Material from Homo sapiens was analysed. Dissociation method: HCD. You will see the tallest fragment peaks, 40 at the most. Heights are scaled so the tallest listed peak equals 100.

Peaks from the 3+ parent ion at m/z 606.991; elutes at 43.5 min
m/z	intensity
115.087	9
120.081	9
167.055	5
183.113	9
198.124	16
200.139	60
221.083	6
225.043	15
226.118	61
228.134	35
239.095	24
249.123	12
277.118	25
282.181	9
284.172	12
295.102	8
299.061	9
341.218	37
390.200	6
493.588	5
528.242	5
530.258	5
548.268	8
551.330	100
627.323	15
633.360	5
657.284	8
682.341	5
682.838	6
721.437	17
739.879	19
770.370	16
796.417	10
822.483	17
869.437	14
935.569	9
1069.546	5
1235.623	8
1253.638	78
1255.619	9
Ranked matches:
1. NLLPQPSSIVLEEDHK	almost certain
PTMs: none; Elemental formula: C80H131N21O27; Monoisotopic mass: 1817.9523 Da; Matched intensity: 57%; Taxon: Homo sapiens; Precursor neutral mass: 1817.951 Da; Residues whose order the peaks leave open: N1-L2, P4-Q5, P6-S7, S8-I9, E13-D14, H15-K16
Identified fragments: int PQ-CO at 198.12 | a2 at 200.14 | int PQ at 226.12 | b2 at 228.13 | y2 at 284.17 | b3 at 341.22 | y13(3+) at 493.59 | y4 at 528.24 | y11(2+) at 627.32 | y5 at 657.28 | y12-H2O(2+) at 682.34 | y12-NH3(2+) at 682.84 | y13(2+) at 739.88 | y6 at 770.37 | y14(2+) at 796.42 | y7 at 869.44 | y9 at 1069.55 | y11-H2O at 1235.62 | y11 at 1253.64